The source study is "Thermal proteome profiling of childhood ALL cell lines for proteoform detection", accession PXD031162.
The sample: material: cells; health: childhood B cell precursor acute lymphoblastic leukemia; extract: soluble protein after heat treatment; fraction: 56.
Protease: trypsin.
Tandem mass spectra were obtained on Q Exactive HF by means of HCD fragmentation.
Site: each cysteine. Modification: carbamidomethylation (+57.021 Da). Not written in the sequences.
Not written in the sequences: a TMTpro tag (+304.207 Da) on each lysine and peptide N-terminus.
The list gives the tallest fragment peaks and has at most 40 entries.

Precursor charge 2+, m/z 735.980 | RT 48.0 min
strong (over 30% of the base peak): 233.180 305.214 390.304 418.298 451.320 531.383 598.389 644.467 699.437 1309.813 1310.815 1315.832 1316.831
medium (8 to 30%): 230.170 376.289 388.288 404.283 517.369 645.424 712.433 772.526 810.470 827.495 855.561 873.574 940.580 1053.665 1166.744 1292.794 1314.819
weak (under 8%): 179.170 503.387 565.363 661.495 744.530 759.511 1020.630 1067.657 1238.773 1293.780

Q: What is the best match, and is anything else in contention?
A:
1) LILQTFK (almost certain)

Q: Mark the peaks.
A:
- cleaved tag, 305.214
- a1+, 390.304
- b1+, 418.298
- y1+, 451.320
- a2+, 503.387
- b2+, 531.383
- y2+, 598.389
- b3+, 644.467
- y3+, 699.437
- a4+, 744.530
- b4+, 772.526
- y4-NH3+, 810.470
- y4+, 827.495
- b5-H2O+, 855.561
- b5+, 873.574
- y5+, 940.580
- y6+, 1053.665

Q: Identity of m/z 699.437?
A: Peak m/z 699.437 -> y3+: the last 3 residues (TFK), charge 1+.

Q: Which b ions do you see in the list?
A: b1, b2, b3, b4 and b5.

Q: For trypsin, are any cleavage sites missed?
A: No missed sites.

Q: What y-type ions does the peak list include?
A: y1, y2, y3, y4, y5 and y6.